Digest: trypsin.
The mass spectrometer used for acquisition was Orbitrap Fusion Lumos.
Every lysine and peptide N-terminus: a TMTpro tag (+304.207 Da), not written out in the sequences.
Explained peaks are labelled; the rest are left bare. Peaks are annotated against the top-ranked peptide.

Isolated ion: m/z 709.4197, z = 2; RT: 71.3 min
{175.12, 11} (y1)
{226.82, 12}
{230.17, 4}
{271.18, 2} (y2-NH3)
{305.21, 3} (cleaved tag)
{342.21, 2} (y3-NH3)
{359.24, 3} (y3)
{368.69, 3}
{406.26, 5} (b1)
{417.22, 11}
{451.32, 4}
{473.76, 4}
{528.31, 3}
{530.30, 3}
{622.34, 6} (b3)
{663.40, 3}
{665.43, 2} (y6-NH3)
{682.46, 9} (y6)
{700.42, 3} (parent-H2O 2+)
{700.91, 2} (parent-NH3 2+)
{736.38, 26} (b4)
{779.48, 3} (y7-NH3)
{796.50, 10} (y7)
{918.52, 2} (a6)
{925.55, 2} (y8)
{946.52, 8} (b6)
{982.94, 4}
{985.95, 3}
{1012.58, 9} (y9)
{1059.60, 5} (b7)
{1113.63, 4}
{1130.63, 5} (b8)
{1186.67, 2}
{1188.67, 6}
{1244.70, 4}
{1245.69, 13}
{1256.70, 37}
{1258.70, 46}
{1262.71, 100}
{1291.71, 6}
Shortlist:
- TSENPLLALR (confident, 99%)
Modified residues: only the fixed ones; Intensity explained: 30%; Bond coverage: 8 of 9; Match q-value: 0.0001; Measured neutral mass: 1416.825 Da; Order not shown by the fragments: P5-L6